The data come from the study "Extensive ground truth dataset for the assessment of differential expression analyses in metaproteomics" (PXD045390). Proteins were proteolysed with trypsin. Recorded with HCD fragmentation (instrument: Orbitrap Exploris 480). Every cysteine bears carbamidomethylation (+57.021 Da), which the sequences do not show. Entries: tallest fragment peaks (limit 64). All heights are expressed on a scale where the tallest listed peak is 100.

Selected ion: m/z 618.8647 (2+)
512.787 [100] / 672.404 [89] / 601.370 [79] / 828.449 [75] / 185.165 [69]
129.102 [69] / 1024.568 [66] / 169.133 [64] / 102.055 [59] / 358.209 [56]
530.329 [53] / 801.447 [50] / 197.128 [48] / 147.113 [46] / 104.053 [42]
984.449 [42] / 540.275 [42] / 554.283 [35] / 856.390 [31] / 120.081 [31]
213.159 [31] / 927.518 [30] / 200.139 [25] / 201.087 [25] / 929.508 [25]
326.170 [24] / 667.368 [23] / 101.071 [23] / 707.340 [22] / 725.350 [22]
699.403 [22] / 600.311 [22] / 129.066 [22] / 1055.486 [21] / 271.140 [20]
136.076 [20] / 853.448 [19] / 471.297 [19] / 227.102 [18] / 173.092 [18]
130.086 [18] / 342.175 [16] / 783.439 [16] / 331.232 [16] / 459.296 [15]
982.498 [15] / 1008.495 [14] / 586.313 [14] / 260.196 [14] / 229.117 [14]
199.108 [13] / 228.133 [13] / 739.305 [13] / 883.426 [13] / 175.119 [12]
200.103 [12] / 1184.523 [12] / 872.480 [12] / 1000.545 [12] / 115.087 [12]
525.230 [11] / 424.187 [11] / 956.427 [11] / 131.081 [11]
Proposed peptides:
- VLPVELDIPNK (prob. 99%)
Chemical formula: C57H97N13O17
Theoretical neutral mass: 1235.7125 Da
Intensity explained: 39%
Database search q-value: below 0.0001
Fragment annotation: [(147.11, "y(1)"), (358.21, "y(3)"), (471.30, "y(4)"), (586.31, "y(5)"), (699.40, "y(6)"), (828.45, "y(7)"), (927.52, "y(8)"), (1024.57, "y(9)"), (512.79, "y(9)++"), (213.16, "b(2)"), (129.10, "y(1)-H2O"), (130.09, "y(1)-NH3"), (185.17, "a(2)"), (326.17, "internal PVE"), (554.28, "internal PVELD"), (667.37, "internal PVELDI"), (102.06, "immonium E")]
Likely also present: VPYYTTMAGAEAAAQAIK (3+), giving b(2) 197.13, y(2) 260.20, y(3) 331.23, y(4) 459.30, y(5) 530.33, y(6) 601.37, y(7) 672.40, b(6) 725.35, y(8) 801.45, b(7) 856.39, y(9) 872.48, y(10) 929.51, b(9) 984.45, y(11) 1000.55, b(10) 1055.49, b(11) 1184.52